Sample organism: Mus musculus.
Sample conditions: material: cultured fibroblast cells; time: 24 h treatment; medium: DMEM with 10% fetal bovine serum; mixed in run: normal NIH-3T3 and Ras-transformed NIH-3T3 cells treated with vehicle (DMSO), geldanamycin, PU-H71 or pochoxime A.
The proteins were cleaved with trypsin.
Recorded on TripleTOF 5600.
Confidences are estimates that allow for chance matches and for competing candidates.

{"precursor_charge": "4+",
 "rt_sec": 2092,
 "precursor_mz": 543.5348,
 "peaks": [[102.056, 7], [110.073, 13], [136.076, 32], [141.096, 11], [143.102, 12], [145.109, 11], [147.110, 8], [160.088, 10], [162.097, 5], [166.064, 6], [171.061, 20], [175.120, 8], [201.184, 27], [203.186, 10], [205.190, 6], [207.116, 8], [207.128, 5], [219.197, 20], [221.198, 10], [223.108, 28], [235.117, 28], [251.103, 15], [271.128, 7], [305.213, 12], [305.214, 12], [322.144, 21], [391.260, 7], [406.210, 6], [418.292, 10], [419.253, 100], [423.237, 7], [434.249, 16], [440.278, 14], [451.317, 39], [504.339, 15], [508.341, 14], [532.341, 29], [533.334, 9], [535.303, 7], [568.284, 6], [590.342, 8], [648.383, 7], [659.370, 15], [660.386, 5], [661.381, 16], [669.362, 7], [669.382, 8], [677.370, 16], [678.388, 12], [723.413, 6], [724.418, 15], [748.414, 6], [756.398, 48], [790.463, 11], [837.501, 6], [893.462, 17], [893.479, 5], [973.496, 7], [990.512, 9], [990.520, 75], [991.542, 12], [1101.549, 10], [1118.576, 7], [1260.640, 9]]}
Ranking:
- (itraq8)-NLESYAAQPHSFVFTR (near certain, 99%)
Modifications: an iTRAQ 8-plex tag on the N-terminus | Share of listed intensity explained: 39% | Bonds covered: 12 of 15 | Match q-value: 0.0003 | Source protein: Suppressor of SWI4 1 homolog (Ppan, Q91YU8) | Protein's organism: Mus musculus | Neutral mass: 2170.110 Da
Ions assigned:
mz,ion
419.25,b_1
756.40,y_6
136.08,immonium Y
532.34,b_2
893.46,y_7
661.38,b_3
504.34,a_2
110.07,immonium H
305.21,tag ion
1101.55,y_9-NH3
1260.64,y_11
990.51,y_8
175.12,y_1
669.36,y_5
1118.58,y_9
423.24,y_3
391.26,a_1
102.06,immonium E
973.50,y_8-NH3
406.21,y_3-NH3
748.41,b_4
568.28,int(PHSFV)